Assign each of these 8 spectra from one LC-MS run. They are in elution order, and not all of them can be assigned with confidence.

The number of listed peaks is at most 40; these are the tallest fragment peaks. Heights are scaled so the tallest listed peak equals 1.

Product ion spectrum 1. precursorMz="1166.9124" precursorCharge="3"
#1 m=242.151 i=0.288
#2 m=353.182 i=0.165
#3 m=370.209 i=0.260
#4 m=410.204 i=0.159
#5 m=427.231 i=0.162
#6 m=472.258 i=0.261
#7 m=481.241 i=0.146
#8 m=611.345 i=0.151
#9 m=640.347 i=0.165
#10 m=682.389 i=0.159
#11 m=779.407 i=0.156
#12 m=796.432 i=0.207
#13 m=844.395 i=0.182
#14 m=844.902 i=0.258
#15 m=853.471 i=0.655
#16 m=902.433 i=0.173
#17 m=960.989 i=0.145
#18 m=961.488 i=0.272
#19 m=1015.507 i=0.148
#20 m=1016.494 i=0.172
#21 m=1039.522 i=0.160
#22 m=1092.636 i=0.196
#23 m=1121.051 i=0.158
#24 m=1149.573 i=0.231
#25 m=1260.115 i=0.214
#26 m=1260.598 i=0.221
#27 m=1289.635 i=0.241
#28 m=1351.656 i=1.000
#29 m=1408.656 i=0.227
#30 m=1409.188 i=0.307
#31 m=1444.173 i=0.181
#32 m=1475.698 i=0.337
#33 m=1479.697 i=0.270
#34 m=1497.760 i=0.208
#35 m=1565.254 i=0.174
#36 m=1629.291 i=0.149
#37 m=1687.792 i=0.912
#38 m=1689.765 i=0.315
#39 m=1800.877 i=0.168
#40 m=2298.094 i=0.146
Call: LQQGLAANPSGYGPLTELPDWSYADGRPAPPMK as its M+1 isotope
How sure: good, 90%
Calculated mass: 3496.7085 Da
Taxon: Homo sapiens
Fragment assignments: 1351.656 = y25(2+) | 1687.792 = y15 | 853.471 = y8 | 1475.698 = y13 | 242.151 = b2 | 1479.697 = y28(2+) | 472.258 = y4 | 370.209 = b3 | 844.902 = y15(2+) isotope | 1289.635 = y12 | 1149.573 = y21(2+) | 1408.656 = y26(2+) | 796.432 = b8 | 844.395 = y15(2+) | 1444.173 = y27(2+) | 1800.877 = y16 | 640.347 = y6 | 353.182 = b3-NH3 | 427.231 = b4 | 1039.522 = y10 | 410.204 = b4-NH3 | 682.389 = b7 | 1121.051 = y20(2+) | 779.407 = b8-NH3 | 611.345 = b6 | 2298.094 = y21

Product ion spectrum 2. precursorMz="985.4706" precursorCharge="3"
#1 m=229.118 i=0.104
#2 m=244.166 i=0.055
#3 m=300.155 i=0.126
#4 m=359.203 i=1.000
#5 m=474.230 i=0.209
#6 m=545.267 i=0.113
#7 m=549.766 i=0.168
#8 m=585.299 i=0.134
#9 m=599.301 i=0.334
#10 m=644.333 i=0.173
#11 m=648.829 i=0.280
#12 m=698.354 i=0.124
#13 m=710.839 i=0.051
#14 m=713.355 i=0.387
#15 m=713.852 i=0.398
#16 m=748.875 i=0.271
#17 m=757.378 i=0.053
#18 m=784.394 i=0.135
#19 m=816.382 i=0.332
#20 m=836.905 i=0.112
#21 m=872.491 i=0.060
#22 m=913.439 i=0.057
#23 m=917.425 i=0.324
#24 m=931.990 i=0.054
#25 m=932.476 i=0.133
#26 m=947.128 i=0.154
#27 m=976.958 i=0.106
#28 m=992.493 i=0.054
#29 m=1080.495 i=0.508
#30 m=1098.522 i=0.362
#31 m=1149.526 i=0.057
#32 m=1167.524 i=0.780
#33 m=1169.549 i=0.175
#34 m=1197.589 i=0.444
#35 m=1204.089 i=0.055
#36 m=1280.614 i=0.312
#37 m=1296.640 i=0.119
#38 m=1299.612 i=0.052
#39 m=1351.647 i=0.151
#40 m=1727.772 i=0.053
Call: (carb)-MLLGM(ox)EAAGSAGGVVEAAISYTGDVADPSR
How sure: fair, 80%
Other candidates: (carb)-M(ox)LLGMEAAGSAGGVVEAAISYTGDVADPSR, speculative, 5%
Taxon: Homo sapiens
Fragment assignments under the best match: 359.203 = y3 | 1167.524 = y11 | 1080.495 = y10 | 816.382 = y8 | 917.425 = y9 | 1280.614 = y12 | 474.230 = y4 | 644.333 = y6 | 1351.647 = y13 | 300.155 = internal VEA | 545.267 = y5 | 229.118 = internal VE | 1149.526 = y11-H2O

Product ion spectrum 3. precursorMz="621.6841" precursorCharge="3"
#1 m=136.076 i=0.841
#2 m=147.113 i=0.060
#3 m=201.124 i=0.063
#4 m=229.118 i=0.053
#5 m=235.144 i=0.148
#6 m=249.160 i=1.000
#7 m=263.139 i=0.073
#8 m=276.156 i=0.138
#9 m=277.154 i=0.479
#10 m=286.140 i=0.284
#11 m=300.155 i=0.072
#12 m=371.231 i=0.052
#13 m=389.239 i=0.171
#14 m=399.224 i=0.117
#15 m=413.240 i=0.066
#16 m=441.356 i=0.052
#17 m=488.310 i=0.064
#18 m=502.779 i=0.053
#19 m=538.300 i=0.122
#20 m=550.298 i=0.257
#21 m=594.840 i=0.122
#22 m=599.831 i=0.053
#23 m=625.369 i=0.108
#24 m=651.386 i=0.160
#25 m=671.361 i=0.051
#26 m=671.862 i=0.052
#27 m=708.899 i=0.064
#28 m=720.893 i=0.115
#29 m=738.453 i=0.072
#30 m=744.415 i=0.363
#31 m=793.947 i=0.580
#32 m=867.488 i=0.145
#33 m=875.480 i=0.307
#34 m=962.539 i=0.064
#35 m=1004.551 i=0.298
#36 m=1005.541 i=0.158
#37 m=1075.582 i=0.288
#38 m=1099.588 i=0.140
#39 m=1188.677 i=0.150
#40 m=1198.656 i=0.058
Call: IYVADILAHEIHVLEK
How sure: firm, 99%
Calculated mass: 1862.0302 Da
Taxon: Homo sapiens
Fragment assignments: 249.160 = a2 | 136.076 = immonium Y | 793.947 = y14(2+) | 277.154 = b2 | 744.415 = y13(2+) | 875.480 = y15(2+) | 1004.551 = y8 | 1075.582 = y9 | 286.140 = internal VAD | 389.239 = y3 | 651.386 = y11(2+) | 1188.677 = y10 | 235.144 = internal YV-CO | 867.488 = y7 | 276.156 = y2 | 538.300 = y9(2+) | 594.840 = y10(2+) | 399.224 = internal VADI | 625.369 = y5 | 263.139 = internal YV | 300.155 = internal ADI | 738.453 = y6 | 413.240 = internal ADIL | 488.310 = y4 | 708.899 = y12(2+) | 201.124 = internal DI-CO | 147.113 = y1 | 229.118 = internal DI | 502.779 = y8(2+) | 371.231 = y3-H2O

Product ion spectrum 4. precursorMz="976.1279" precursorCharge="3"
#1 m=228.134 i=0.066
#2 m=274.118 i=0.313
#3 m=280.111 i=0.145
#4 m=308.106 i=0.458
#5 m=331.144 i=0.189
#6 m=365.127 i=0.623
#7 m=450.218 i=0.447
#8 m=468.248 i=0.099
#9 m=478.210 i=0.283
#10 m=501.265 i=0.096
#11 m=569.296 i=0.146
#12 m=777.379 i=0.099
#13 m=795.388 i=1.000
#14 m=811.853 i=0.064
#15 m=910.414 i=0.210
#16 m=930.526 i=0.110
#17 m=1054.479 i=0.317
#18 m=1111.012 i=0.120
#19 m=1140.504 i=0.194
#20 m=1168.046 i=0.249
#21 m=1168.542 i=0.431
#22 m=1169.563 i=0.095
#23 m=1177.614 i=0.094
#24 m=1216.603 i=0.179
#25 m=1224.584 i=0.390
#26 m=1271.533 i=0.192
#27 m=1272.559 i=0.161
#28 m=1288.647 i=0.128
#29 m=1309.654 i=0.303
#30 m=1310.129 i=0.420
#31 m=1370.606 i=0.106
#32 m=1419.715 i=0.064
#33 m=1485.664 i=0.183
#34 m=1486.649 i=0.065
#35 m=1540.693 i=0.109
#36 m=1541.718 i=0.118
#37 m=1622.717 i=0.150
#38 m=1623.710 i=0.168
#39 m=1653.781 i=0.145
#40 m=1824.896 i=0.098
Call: FC(cam)GIINISVEGLHDVMTEDPETGTYK as its M+1 isotope
How sure: good, 90%
Calculated mass: 2924.3572 Da
Taxon: Homo sapiens
Fragment assignments: 795.388 = y7 | 365.127 = b3 | 308.106 = b2 | 450.218 = a4 | 1168.542 = y21(2+) isotope | 1224.584 = y22(2+) | 1054.479 = y19(2+) | 1309.654 = y24(2+) | 478.210 = b4 | 1168.046 = y21(2+) | 910.414 = y8 | 1140.504 = y10 | 1271.533 = y11 | 331.144 = internal C(cam)GI | 1485.664 = y13 | 1623.710 = y14 isotope | 1622.717 = y14 | 569.296 = y5 | 280.111 = a2 | 1111.012 = y20(2+) | 1370.606 = y12 | 777.379 = y7-H2O | 468.248 = y4 | 228.134 = internal IN | 811.853 = y14(2+)

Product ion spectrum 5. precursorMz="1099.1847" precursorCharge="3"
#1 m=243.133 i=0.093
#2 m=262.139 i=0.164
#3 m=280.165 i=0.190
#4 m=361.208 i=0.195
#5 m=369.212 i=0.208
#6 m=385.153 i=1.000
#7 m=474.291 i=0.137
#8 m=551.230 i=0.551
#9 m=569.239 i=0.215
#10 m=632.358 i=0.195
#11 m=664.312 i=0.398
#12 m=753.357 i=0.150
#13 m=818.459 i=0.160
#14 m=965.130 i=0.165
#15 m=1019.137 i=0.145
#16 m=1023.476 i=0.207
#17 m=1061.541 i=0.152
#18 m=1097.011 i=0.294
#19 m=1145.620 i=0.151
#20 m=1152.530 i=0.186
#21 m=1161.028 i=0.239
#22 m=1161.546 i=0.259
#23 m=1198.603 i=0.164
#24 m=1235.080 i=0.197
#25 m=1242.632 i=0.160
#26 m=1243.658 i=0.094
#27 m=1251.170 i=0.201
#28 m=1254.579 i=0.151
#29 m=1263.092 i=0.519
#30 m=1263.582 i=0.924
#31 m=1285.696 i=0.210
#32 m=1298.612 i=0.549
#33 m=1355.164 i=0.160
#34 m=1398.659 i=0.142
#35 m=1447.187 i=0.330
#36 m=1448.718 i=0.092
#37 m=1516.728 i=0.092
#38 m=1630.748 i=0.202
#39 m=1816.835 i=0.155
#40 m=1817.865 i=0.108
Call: QIC(cam)PSLAGFQFTQWDSETHNESVSALVDK as its M+1 isotope
How sure: fair, 70%
Other candidates: Q(deam)IC(cam)PSLAGFQFTQWDSETHNESVSALVDK, speculative, 15%
Taxon: Homo sapiens
Fragment assignments under the best match: 385.153 = b3-NH3 | 1298.612 = y23(2+) | 1263.092 = y22(2+) | 1447.187 = y26(2+) | 1097.011 = y19(2+) | 1161.028 = y20(2+) | 569.239 = b5-NH3 | 369.212 = internal PSLA | 1023.476 = y18(2+) | 1630.748 = y15 | 632.358 = y6 | 361.208 = y3 | 1152.530 = y20-NH3(2+) | 965.130 = y26(3+) | 1198.603 = y11 | 262.139 = y2 | 818.459 = y8 | 1816.835 = y16 | 1061.541 = y10 | 1254.579 = y22-NH3(2+) | 753.357 = b7-NH3 | 1398.659 = y25(2+) | 474.291 = y4

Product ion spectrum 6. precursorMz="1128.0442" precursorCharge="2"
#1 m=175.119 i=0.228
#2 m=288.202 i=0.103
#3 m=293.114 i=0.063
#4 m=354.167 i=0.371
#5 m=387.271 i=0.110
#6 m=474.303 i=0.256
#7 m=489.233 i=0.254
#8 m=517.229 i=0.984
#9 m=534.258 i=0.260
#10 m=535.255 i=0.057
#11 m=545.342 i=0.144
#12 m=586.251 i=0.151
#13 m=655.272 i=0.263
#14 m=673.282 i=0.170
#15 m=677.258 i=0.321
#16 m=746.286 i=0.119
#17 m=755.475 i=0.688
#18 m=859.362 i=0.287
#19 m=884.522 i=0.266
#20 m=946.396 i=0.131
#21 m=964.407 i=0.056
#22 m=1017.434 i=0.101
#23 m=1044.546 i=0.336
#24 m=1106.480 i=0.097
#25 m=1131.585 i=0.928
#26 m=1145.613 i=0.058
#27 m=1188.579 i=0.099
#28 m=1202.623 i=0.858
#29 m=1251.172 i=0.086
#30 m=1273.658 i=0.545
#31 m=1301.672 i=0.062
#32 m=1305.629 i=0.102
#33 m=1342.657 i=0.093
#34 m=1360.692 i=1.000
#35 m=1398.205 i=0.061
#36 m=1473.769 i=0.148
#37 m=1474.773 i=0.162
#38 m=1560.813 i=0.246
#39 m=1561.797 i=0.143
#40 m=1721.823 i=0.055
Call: QLEYC(cam)SLSAASC(cam)EPLASVLR as its M+1 isotope
How sure: good, 90%
Calculated mass: 2253.0770 Da
Taxon: Homo sapiens
Fragment assignments: 1360.692 = y13 | 517.229 = b4-NH3 | 1131.585 = y10 | 1202.623 = y11 | 755.475 = y7 | 1273.658 = y12 | 354.167 = b3-NH3 | 1044.546 = y9 | 677.258 = b5-NH3 | 884.522 = y8 | 534.258 = b4 | 474.303 = y4 | 1560.813 = y15 | 175.119 = y1 | 1474.773 = y14 isotope | 1473.769 = y14 | 545.342 = y5 | 387.271 = y3 | 288.202 = y2 | 1106.480 = b10-NH3 | 293.114 = internal EY | 964.407 = b8-NH3

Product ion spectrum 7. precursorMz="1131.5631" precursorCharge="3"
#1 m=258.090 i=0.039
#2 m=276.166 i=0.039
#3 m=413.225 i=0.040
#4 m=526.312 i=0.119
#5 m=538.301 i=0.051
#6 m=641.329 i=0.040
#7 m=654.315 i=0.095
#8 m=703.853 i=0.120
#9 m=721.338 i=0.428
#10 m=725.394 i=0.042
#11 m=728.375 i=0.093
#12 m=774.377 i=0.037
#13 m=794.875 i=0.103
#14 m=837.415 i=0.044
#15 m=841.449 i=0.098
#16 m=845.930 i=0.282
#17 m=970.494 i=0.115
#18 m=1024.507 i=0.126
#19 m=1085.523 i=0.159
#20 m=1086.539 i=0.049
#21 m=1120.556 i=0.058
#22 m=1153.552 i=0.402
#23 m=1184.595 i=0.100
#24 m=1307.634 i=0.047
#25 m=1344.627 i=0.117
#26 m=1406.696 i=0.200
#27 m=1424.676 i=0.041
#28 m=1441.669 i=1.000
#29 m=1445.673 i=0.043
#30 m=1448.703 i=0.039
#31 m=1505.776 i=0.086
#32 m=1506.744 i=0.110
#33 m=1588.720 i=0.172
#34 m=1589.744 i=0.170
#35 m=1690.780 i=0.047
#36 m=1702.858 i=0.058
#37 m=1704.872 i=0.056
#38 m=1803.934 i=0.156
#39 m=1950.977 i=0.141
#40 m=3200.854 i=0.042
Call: TGMLEELHLEPGVVQGLFPC(cam)VDELSDIHTR as its M+1 isotope
How sure: good, 90%
Calculated mass: 3390.6588 Da
Taxon: Homo sapiens
Fragment assignments: 1441.669 = y12 | 721.338 = y12(2+) | 1153.552 = b10 | 845.930 = b16(2+) | 1406.696 = b13 | 1588.720 = y13 | 1085.523 = y9 | 1803.934 = b17 | 1950.977 = b18 | 1024.507 = b9 | 703.853 = b13(2+) | 526.312 = y4 | 1344.627 = y11 | 970.494 = y8 | 794.875 = y13(2+) | 1184.595 = y10 | 841.449 = y7 | 654.315 = b12(2+) | 728.375 = y6 | 1505.776 = b14 | 538.301 = internal PGVVQG | 1307.634 = b12 | 837.415 = b16-NH3(2+) | 1424.676 = y12-NH3 | 413.225 = y3 | 641.329 = y5 | 258.090 = internal PC(cam) | 276.166 = y2 | 774.377 = b7

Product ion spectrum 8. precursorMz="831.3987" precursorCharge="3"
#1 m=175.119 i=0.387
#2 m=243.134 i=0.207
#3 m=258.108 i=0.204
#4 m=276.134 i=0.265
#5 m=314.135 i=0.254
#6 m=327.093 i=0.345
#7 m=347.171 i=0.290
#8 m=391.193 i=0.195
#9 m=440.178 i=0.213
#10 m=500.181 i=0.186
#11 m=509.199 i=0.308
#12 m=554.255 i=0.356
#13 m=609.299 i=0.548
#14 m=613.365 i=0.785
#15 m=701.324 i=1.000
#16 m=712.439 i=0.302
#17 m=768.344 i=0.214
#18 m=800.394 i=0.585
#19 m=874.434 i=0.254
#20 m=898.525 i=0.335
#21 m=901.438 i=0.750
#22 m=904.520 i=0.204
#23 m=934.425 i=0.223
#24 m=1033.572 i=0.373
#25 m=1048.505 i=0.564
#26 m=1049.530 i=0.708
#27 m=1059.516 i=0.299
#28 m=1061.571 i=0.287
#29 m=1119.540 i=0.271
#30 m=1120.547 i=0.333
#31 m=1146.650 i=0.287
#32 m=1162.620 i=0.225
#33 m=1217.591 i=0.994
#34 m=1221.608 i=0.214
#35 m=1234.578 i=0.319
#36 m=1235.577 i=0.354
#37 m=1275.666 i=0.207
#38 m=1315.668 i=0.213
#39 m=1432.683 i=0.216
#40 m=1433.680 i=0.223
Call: AGFALDEGIANPTDAFTVFYSER as its M+1 isotope
How sure: good, 90%
Calculated mass: 2490.1703 Da
Taxon: Homo sapiens
Fragment assignments: 701.324 = y5 | 901.438 = y7 | 800.394 = y6 | 1048.505 = y8 | 175.119 = y1 | 554.255 = y4 | 1235.577 = y10 isotope | 1120.547 = y9 isotope | 1234.578 = y10 | 1059.516 = b11 | 347.171 = b4 | 1119.540 = y9 | 276.134 = b3 | 314.135 = internal PTD | 874.434 = b9 | 1433.680 = y12 isotope | 1432.683 = y12 | 391.193 = y3

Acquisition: organism=Homo sapiens. Fragmentation was done with HCD.